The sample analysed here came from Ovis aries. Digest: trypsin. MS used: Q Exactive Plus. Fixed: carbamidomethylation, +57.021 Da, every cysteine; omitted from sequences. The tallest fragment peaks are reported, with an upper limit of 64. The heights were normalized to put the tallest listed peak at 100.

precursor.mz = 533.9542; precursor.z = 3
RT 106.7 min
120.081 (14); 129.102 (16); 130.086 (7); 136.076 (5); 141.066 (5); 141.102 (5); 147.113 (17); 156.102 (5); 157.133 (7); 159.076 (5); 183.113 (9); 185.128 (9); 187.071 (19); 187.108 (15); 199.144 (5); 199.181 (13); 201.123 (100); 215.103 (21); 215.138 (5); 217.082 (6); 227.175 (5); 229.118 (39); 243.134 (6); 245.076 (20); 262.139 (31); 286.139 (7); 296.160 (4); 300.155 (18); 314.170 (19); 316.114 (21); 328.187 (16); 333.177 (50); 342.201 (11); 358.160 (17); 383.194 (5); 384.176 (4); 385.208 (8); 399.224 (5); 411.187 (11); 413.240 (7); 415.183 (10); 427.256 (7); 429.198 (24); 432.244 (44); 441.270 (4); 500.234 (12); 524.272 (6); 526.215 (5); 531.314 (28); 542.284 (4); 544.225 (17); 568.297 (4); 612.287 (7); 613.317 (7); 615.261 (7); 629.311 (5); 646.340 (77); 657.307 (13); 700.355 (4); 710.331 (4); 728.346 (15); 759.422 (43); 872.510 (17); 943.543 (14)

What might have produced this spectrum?
DLADELALIDVVADK (confidence 0.99)

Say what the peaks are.
- 129.102: y(1)-H2O
- 130.086: y(1)-NH3
- 147.113: y(1)
- 157.133: int(LA-CO)
- 159.076: int(AD-CO)
- 185.128: int(LA)
- 187.071: int(AD)
- 187.108: int(DV-CO)
- 199.144: int(VV)
- 199.181: int(LI-CO)
- 201.123: a(2)
- 215.103: int(DV)
- 215.138: int(EL-CO)
- 217.082: int(DE-CO)
- 227.175: int(LI)
- 229.118: b(2)
- 243.134: int(EL)
- 245.076: int(DE)
- 262.139: y(2)
- 286.139: int(VAD)
- 296.160: int(ELA-H2O)
- 300.155: b(3)
- 314.170: int(ELA)
- 316.114: int(ADE)
- 328.187: int(IDV)
- 333.177: y(3)
- 342.201: int(LID)
- 358.160: int(DEL)
- 385.208: int(DVVA)
- 413.240: int(ALID)
- 415.183: b(4)
- 427.256: int(ELAL)
- 429.198: int(LADE)
- 432.244: y(4)
- 441.270: int(LIDV)
- 526.215: b(5)-H2O
- 531.314: y(5)
- 544.225: b(5)
- 629.311: y(6)-NH3
- 646.340: y(6)
- 657.307: b(6)
- 700.355: a(7)
- 710.331: b(7)-H2O
- 728.346: b(7)
- 759.422: y(7)
- 872.510: y(8)
- 943.543: y(9)

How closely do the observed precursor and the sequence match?
m/z (calc) = 533.9540; error = +0.3 ppm.

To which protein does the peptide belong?
L-lactate dehydrogenase (JEQ12_010969, A0A836CSW4), residues 324 to 338 (shared; other genes: 1).